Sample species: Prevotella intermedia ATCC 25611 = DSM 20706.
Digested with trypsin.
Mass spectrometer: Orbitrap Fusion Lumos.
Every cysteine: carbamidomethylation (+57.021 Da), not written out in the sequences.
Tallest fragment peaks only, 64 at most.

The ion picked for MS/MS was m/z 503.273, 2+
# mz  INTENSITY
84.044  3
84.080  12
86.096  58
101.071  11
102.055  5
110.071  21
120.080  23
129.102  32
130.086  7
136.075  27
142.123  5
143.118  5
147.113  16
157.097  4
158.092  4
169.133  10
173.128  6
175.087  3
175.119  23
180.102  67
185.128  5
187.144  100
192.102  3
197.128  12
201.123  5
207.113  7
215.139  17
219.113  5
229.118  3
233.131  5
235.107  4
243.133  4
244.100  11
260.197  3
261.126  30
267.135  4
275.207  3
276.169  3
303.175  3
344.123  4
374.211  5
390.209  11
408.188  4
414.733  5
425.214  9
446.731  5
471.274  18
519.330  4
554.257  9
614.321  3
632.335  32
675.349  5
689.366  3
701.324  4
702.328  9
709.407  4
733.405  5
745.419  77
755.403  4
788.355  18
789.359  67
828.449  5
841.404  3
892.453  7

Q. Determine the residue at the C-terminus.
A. Arginine (R).

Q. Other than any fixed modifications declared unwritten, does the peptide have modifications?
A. Yes; oxidation on M2.

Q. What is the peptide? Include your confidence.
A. LM(ox)LEITNR
Certainty: very high

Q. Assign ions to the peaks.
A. {"imm E-H2O": 84.044, "imm L/I": 86.096, "imm E": 102.055, "y1-NH3": 158.092, "y1": 175.119, "b2-CH4SO": 197.128, "a2": 233.131, "b2": 261.126, "b3": 374.211, "y3": 390.209, "y7-CH4SO^2": 414.733, "y7^2": 446.731, "precursor-CH4SO^2": 471.274, "y5-H2O": 614.321, "y5": 632.335, "y6": 745.419, "y7": 892.453}
Probable co-eluting peptide: TLSFESYR (2+, m/z 501.75): b2 215.139, y3 425.214, y4 554.257, y5 701.324, y6 788.355